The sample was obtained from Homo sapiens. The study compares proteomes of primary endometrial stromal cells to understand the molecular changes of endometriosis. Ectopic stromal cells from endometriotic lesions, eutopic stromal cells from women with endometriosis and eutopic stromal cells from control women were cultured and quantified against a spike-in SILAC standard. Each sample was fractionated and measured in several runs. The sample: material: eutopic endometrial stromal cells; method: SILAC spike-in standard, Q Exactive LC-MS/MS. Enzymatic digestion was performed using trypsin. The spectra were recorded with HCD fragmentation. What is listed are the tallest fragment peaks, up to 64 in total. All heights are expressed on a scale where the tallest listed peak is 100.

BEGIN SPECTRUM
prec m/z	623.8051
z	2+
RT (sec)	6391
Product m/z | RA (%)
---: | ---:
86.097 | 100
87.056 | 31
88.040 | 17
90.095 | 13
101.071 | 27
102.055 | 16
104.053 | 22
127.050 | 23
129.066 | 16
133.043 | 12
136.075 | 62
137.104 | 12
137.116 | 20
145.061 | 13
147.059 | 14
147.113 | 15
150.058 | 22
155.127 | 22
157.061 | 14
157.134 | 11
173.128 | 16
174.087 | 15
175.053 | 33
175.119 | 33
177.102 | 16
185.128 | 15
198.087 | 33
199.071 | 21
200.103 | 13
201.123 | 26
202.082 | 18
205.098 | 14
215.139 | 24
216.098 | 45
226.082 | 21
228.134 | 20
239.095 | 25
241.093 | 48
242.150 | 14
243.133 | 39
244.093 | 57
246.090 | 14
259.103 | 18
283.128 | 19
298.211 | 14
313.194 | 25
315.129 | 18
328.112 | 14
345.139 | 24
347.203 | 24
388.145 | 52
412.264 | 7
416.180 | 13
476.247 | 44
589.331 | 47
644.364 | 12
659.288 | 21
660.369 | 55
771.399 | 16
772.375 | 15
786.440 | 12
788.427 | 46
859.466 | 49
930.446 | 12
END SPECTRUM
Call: [+43.0058]-TNEAQAIETAR 99%
Molecular formula: C49H83N17O21 | Error: +0.6 ppm | Stretches of unproven order: T9-A10
Peak assignments: y1 +R = 175.119, y3 +TA = 347.203, y4 +E = 476.247, y5 +I = 589.331, y6 +A = 660.369, y7 +Q = 788.427, y8 +A = 859.466, b1 +[+43.0058]-T = 145.061, b2 +N = 259.103, b3 +E = 388.145, y7-NH3 = 771.399, b2-H2O = 241.093, internal-NEA = 315.129, imm(L/I) = 86.097, imm(N) = 87.056, imm(Q) = 101.071, imm(E) = 102.055